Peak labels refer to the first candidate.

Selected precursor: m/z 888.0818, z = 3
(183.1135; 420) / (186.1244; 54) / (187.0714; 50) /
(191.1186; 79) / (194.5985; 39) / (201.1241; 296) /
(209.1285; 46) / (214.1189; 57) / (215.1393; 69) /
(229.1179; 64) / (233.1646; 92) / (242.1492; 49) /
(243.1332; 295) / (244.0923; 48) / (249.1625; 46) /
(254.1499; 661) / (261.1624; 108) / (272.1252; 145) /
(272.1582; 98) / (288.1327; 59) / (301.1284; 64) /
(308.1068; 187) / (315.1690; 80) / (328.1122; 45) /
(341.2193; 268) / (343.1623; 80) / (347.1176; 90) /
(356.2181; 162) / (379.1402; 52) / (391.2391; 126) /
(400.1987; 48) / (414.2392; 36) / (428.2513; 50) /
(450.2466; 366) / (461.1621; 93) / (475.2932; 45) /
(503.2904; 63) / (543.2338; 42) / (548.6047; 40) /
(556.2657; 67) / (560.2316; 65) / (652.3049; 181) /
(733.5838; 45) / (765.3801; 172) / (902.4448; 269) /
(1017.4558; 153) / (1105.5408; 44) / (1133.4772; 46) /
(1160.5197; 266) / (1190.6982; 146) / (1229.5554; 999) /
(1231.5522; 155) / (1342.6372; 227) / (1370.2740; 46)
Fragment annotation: 1229.5554 -> y10; 254.1499 -> b3-H2O; 183.1135 -> b2-H2O; 450.2466 -> y3; 201.1241 -> b2; 902.4448 -> y7; 1342.6372 -> y11; 308.1068 -> int FC[Carbamidomethyl]; 652.3049 -> y5; 765.3801 -> y6; 1231.5522 -> y21²⁺; 1017.4558 -> y8; 272.1252 -> int DGV; 272.1582 -> b3; 461.1621 -> int C[Carbamidomethyl]WN; 347.1176 -> int C[Carbamidomethyl]W; 343.1623 -> int VADG; 560.2316 -> int C[Carbamidomethyl]WNV; 301.1284 -> int WN; 214.1189 -> int NV; 186.1244 -> int NV-CO; 379.1402 -> int AFC[Carbamidomethyl]; 187.0714 -> int AD; 244.0923 -> int ADG; 400.1987 -> int WNV; 328.1122 -> int PDD
Peptide call: LSAFC[Carbamidomethyl]WNVADGVLPDDHLSDFQR (0.90)
Elemental formula: C118H172N32O37S
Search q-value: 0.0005
Protein match: Lysophospholipid acyltransferase (SMACR_05367, A0A8S8ZQA6)
Location: 136-158

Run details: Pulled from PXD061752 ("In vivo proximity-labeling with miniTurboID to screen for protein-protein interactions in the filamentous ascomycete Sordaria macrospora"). This one is from Sordaria macrospora. Mycelium grown 3 days in BMM, biotin pulse; lysis, Strep-Tactin affinity capture of biotinylated proteins, SDS-PAGE, in-gel trypsin digestion, C18 StageTips; nanoLC C18 on Q Exactive HF, data-dependent top10 HCD; MaxQuant LFQ. Experimental condition: material: mycelium, biotin affinity-enriched proteins; medium: Biomalt maize medium. Digestion of the proteins employed trypsin. The spectra were recorded on Q Exactive HF. The peak lists were processed by MaxQuant, which moves fragments of known charge to their 1+ m/z.